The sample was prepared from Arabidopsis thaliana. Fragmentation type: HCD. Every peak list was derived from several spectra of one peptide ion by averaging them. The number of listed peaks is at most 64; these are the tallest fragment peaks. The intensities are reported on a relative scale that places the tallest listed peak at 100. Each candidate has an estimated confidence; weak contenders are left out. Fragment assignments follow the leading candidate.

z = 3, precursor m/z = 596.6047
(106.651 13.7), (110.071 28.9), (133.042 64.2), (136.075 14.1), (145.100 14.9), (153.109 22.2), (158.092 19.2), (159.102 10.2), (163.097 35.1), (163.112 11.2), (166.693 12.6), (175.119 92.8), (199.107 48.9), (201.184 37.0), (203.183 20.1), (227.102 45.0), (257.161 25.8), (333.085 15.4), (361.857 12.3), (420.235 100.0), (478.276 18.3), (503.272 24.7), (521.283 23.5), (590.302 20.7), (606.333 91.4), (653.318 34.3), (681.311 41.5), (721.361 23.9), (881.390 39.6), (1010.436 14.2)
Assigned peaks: Imm-C(cam) at 133.042, y1-NH3 at 158.092, y1 at 175.119, int(PE-CO) at 199.107, int(PE) at 227.102, y2-NH3 at 257.161, int(C(cam)DG) at 333.085, b1 at 420.235, y4 at 478.276, b2-H2O at 503.272, b2 at 521.283, y6 at 606.333, a3 at 653.318, b3 at 681.311, y7 at 721.361, y8 at 881.390, y9 at 1010.436
Candidates, best first:
1) (itraq8)-DTC(cam)PEC(cam)DGAGFVR, 0.99
PTMs: an iTRAQ 8-plex tag on the N-terminus, carbamidomethylation on C3 and carbamidomethylation on C6 | Elemental formula: C66[13C]7H114N21[15N]O26S2 | Calculated monoisotopic mass: 1786.7921 Da | Intensity explained: 74% | Bond coverage: 9 of 12